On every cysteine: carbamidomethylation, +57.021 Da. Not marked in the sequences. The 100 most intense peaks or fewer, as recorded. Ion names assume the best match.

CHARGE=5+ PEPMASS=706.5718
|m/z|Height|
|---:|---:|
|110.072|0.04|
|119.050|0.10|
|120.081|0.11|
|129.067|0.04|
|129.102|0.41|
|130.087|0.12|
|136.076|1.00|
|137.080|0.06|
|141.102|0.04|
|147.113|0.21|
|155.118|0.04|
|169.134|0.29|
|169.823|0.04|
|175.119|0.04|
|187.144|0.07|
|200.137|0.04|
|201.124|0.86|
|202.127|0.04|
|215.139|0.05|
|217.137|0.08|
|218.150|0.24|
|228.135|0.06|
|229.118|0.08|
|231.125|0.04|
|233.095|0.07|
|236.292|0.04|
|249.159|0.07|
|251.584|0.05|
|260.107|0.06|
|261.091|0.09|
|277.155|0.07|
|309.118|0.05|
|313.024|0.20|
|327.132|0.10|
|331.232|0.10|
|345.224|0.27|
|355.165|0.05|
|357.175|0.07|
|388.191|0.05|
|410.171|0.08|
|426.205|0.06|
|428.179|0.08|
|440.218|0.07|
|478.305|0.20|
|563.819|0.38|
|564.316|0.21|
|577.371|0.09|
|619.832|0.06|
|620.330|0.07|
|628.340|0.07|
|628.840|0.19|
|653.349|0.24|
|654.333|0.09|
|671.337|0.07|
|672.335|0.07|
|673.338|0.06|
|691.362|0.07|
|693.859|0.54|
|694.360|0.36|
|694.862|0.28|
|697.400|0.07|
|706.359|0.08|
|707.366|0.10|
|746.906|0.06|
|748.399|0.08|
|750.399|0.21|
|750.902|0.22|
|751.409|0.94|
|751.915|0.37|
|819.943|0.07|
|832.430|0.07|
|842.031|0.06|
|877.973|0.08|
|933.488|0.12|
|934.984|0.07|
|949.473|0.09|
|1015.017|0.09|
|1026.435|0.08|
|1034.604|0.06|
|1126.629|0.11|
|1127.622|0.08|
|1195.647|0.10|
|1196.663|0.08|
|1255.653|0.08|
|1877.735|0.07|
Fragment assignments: 136.08 immonium Y, 201.12 a2, 693.86 y12 2+, 129.10 y1-H2O, 563.82 y10 2+, 694.36 y12 2+ isotope, 694.86 y12 2+ 2nd isotope, 218.15 y2, 750.90 y13 2+ isotope, 750.40 y13 2+, 147.11 y1, 564.32 y10 2+ isotope, 478.31 y4, 628.84 y11 2+ isotope, 130.09 y1-NH3, 933.49 b16 2+, 120.08 immonium F, 1126.63 y10, 331.23 y3, 261.09 int(ME), 577.37 y5, 1015.02 b17 2+, 229.12 b2, 748.40 b13 2+, 1127.62 y10 isotope, 1255.65 y11, 620.33 y11-NH3 2+ isotope, 628.34 y11 2+, 277.16 int(YI), 233.10 int(ME-CO), 671.34 b6, 440.22 b4-H2O, 249.16 int(YI-CO), 357.18 b3, 672.34 b6 isotope, 619.83 y11-NH3 2+, 137.08 immonium Y isotope, 202.13 a2 isotope, 110.07 immonium H, 200.14 y2-H2O
Candidate: DIQTNVYIKHPVSLEQYLMEGSYNKVFLAK picked at isotope +1
P(correct): 90%
Mods: none
Chemical formula: C162H251N39O47S
Calculated monoisotopic mass: 3526.8170 Da
Share of listed intensity explained: 60%
Cleavages seen: 14 of 29
Source protein: 26S proteasome non-ATPase regulatory subunit 8 (PSMD8, P48556)
Location: 219-248
Protein's organism: Homo sapiens
Measured neutral mass: 3527.823 Da (M+1 peak)
Order taken from the database: D1-I2, T4-V6, Y7-S13, L14-Q16, G21-K25

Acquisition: The analysed material came from Homo sapiens. Protease for the digest: trypsin. Note that fragmentation was by HCD.